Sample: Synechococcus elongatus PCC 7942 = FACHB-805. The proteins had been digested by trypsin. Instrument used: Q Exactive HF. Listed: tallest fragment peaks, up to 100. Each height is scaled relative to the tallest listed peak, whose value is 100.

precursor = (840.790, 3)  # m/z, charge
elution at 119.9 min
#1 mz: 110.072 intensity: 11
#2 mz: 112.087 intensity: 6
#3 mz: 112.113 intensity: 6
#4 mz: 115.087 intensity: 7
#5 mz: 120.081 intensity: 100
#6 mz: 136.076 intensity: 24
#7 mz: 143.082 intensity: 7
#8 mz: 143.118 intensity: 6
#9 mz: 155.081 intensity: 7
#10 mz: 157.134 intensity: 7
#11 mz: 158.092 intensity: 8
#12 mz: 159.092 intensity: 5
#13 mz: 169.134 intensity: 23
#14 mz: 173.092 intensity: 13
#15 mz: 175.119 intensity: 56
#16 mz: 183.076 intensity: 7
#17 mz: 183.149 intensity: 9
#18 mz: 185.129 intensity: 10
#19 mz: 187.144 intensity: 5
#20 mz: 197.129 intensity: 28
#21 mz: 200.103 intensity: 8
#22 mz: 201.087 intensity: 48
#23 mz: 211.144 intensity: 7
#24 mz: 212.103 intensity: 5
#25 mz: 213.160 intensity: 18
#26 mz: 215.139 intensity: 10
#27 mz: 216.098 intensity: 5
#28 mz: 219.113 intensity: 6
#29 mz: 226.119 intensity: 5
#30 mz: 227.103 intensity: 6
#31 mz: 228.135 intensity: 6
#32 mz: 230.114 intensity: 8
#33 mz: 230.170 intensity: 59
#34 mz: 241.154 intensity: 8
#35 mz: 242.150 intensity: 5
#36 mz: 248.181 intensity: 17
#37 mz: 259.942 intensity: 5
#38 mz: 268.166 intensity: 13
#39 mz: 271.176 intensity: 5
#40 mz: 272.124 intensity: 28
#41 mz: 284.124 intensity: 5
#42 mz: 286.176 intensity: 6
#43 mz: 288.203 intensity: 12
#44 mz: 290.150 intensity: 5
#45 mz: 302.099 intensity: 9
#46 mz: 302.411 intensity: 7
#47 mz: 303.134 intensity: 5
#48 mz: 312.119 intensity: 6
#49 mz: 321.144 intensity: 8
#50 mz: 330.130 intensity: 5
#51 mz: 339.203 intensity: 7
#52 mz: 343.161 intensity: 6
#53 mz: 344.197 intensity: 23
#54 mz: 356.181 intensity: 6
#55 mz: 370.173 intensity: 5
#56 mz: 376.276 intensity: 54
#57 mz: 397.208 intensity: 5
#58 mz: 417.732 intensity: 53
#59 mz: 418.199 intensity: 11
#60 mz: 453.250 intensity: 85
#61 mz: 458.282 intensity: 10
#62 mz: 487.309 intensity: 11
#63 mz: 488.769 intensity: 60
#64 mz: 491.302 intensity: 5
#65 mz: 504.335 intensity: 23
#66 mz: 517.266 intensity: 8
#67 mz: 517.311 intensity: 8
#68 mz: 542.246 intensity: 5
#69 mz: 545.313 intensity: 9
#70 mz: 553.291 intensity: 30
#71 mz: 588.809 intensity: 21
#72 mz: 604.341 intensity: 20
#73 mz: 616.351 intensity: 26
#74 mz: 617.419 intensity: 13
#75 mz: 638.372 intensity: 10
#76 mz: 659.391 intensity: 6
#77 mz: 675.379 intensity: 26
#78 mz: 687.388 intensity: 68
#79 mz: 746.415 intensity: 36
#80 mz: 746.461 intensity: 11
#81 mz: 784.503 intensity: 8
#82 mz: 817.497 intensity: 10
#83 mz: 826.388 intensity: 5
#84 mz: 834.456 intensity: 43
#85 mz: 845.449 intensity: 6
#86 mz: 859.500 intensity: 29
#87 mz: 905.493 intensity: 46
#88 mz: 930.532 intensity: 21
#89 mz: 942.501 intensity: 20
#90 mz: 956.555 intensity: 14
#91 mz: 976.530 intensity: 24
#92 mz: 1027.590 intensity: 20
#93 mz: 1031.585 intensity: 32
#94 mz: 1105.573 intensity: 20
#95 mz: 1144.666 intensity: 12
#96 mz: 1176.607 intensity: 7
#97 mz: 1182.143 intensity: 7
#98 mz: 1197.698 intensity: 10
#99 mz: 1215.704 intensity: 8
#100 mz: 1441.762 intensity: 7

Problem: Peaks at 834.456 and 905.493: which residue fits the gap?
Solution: The spacing comes out at 71.037. That corresponds to alanine (A), residue mass 71.037.

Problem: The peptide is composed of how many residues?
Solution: A total of 23 residues.

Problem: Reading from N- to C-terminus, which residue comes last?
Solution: Arginine, i.e. R.

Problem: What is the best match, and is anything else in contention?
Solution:
1. [+229.1629]-DSLAAFAAEAEALTAIAASQTIR - firm, 99%

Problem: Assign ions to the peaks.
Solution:
y1: 175.119
y2: 288.203
y4: 517.311
y5: 604.341
y6: 675.379
y7: 746.415
y8: 859.500
y9: 930.532
y10: 1031.585
y11: 1144.666
y12: 1215.704
b3: 545.313
b4: 616.351
b5: 687.388
b6: 834.456
b7: 905.493
b8: 976.530
b9: 1105.573
b10: 1176.607
y1-NH3: 158.092
y2-NH3: 271.176
y12-H2O: 1197.698
a5: 659.391
AAS-H2O internal: 212.103
AAS internal: 230.114
ALT-H2O internal: 268.166
AAE internal: 272.124
ALT internal: 286.176
AAF internal: 290.150
EAE-H2O internal: 312.119
EAE internal: 330.130
AAEA internal: 343.161
imm(R-NH3): 112.087
imm(F): 120.081
whole tag: 230.170